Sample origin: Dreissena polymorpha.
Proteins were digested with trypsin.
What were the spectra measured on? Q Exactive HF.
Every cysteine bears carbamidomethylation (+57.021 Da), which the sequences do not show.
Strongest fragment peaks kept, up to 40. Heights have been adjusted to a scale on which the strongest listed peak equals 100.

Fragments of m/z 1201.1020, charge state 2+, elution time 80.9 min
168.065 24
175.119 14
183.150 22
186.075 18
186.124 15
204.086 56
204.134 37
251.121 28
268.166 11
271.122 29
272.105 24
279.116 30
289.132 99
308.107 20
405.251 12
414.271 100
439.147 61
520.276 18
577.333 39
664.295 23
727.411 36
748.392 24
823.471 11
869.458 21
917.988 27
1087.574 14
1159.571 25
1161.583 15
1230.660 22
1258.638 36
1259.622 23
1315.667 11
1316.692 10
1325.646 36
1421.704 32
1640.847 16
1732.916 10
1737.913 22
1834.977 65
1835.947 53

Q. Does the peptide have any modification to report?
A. No modifications to list.

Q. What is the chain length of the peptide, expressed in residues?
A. Its length is 20 residues.

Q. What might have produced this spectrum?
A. {"MFCKPPPIDLDTYFVYPIGK": "high, 99%"}

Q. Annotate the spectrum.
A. y2-18 186.124; y2 204.134; a2 251.121; internal PIG 268.166; b2 279.116; internal CK 289.132; internal FC 308.107; internal PPPI 405.251; y4 414.271; b3 439.147; internal PPPID 520.276; y5 577.333; b5 664.295; y7 823.471; y15^2 869.458; y16^2 917.988; y9 1087.574; y14 1640.847; y15 1737.913; y16 1834.977

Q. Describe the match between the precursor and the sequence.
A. We calculate m/z 1201.1022, so the error is -0.1 ppm.